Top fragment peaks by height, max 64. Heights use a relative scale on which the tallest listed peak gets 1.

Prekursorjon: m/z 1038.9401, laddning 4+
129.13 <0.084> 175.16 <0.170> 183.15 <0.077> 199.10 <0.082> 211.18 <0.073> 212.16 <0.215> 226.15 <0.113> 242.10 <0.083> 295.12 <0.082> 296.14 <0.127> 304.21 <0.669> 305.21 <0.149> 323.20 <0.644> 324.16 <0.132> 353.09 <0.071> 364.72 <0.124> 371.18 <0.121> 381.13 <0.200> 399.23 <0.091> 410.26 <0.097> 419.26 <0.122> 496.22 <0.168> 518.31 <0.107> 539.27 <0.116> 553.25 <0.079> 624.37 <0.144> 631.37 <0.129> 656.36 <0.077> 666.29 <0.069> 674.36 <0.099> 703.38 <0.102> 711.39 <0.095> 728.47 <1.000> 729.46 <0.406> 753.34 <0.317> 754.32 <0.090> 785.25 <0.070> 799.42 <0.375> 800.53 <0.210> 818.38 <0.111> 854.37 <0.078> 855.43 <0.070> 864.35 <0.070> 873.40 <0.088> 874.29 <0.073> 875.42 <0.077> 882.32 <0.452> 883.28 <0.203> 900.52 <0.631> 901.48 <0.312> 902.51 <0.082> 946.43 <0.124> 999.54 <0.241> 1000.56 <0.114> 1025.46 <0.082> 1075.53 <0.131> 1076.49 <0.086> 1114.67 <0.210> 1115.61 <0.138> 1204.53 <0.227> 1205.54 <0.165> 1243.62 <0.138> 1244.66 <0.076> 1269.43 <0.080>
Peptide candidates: not identified
Measured neutral mass: 4151.731 Da

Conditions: The sample was taken from Mus musculus. MS/MS acquired on Orbitrap Fusion Lumos. Fragment tolerance: 0.5 m/z.